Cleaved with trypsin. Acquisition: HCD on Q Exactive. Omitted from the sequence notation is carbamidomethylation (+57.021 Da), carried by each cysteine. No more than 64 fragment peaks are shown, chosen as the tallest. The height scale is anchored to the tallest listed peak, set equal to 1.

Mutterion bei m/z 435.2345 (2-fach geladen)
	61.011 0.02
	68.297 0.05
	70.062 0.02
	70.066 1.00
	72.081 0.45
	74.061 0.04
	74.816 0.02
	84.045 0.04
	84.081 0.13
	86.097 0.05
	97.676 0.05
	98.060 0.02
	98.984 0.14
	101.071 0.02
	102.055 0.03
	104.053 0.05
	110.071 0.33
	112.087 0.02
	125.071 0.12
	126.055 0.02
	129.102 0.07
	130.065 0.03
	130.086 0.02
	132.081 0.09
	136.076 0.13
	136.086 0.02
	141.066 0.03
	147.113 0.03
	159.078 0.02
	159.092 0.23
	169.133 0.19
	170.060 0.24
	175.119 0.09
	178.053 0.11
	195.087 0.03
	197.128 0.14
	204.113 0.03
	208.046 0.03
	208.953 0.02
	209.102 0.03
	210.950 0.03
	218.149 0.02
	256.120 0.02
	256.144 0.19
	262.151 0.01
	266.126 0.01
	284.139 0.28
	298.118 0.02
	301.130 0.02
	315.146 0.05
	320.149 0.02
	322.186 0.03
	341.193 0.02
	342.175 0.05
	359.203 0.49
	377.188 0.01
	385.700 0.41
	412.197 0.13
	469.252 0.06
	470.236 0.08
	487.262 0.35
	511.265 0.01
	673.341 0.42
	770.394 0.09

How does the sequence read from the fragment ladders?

Charge 2+ and m/z 435.2345 put the neutral mass of the precursor at 868.454 Da.

y series from the C-terminal end, starting value H2O + H+ (19.018):
y1 175.119: +156.101 = R
y2 262.151: +87.032 = S
y3 359.203: +97.052 = P
y4 487.262: +128.059 = Q
y5 673.341: +186.079 = W
y6 770.394: +97.053 = P
Spacing between the final y ion and MH+: 99.07 = V

Starting from a proton (1.007), the b series reads from the N-terminus:
b2 197.128: +196.121 = a mass that would fit P + V
b4 511.265: +314.137 = a mass that would fit Q + W
From the last b ion to the whole peptide (MH+, less water): 340.19 = residues left unassigned

Spectrum assigned to VPWQPSR (calc. 868.456 Da).

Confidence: confident, 99%
Assigned peaks: imm P 70.07, y3 359.20, imm V 72.08, y5 673.34, y6^2 385.70, y4 487.26, int. PW 284.14, imm W 159.09, a2 169.13, int. PW-CO 256.14, b2 197.13, int. PWQ 412.20, y1 175.12, y6 770.39, y4-NH3 470.24, y4-H2O 469.25, int. WQ 315.15, y3-NH3 342.18, imm Q-NH3 84.05, imm Q 101.07, imm R-NH3 112.09, y3-H2O 341.19, y6-NH3^2 377.19, b4 511.27, y2 262.15